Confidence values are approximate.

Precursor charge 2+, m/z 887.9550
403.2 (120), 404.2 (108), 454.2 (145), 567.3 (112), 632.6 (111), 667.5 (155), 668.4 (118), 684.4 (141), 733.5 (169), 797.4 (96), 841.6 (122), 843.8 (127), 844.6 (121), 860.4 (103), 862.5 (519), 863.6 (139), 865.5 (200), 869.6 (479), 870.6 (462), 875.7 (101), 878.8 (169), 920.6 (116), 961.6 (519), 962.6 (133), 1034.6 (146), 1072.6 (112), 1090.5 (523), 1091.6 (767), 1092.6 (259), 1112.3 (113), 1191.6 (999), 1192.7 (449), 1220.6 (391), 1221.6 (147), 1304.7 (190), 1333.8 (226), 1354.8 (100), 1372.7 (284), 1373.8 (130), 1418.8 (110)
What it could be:
1. LGDANLTEVETEVGLSK | 99%
Modifications: none
Calculated mass: 1773.8996 Da
Share of listed intensity explained: 49%
Backbone bonds with an ion: 8 of 16
Protein match: IclR family transcriptional regulator (JK351_18275, A0A8T5C5C4)
Residues: 25-41
Species: Haloferax volcanii
Measured neutral mass: 1773.895 Da
Stretches of unproven order: L1-A4, T11-V13, G14-K17
Peak labels: y4 404.2 | b5-17 454.2 | b6-17 567.3 | b7-18 667.5 | y7 733.5 | b8-17 797.4 | y8 862.5 | y8 13C 863.6 | precursor-18^2 878.8 | y9 961.6 | y9 13C 962.6 | y10-18 1072.6 | y10 1090.5 | y11 1191.6 | y11 13C 1192.7 | y12 1304.7 | y13 1418.8

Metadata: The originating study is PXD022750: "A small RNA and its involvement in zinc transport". The biological source of the sample is Haloferax volcanii. The study characterises the small RNA s479 of the halophilic archaeon Haloferax volcanii by comparing a s479 deletion strain with the wild type. Triplicate cultures of each strain were split into cytosolic and membrane fractions, and each fraction was analysed by label-free GeLC-MS/MS to find proteins under s479 control. Sample conditions: strain: H66; genotype: wild type; material: cells; extract: cytosolic fraction; medium: Hv-Ca medium with uracil; time: exponential phase (OD650 0.6-0.74). Peptides were generated by digestion with trypsin. The instrument in this experiment was LTQ Orbitrap Velos; ions were fragmented by CID. Low-resolution MS/MS; allow 0.5 m/z on fragment masses.